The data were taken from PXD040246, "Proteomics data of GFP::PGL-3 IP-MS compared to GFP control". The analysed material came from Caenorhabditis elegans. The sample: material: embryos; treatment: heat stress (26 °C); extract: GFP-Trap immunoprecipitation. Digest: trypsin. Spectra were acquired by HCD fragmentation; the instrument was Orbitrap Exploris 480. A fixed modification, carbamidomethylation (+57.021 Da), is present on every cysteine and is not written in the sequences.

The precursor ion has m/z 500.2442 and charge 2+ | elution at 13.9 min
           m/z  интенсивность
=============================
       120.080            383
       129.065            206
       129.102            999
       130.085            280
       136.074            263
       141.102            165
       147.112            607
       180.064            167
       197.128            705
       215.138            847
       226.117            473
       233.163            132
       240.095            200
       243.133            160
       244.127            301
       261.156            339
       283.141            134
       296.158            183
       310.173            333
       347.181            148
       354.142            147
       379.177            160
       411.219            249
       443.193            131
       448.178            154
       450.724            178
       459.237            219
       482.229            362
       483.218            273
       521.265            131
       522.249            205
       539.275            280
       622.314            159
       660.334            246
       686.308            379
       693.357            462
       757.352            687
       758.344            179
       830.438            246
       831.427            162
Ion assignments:
147.112	y(1)
310.173	y(2)
411.219	y(3)
539.275	y(4)
686.308	y(5)
757.352	y(6)
379.177	y(6) 2+
243.133	b(2)
129.102	y(1)-H2O
130.085	y(1)-NH3
521.265	y(4)-H2O
522.249	y(4)-NH3
622.314	y(5)-CH4SO
347.181	y(6)-CH4SO 2+
296.158	b(3)-H2O
443.193	b(4)-H2O
215.138	a(2)
136.074	imm. Y
Sequence: ELAM(+15.99)QTYK (prob. 0.99)
Chemical formula: C43H70N10O15S
Intensity explained: 52%
Backbone bonds with an ion: 6 of 7
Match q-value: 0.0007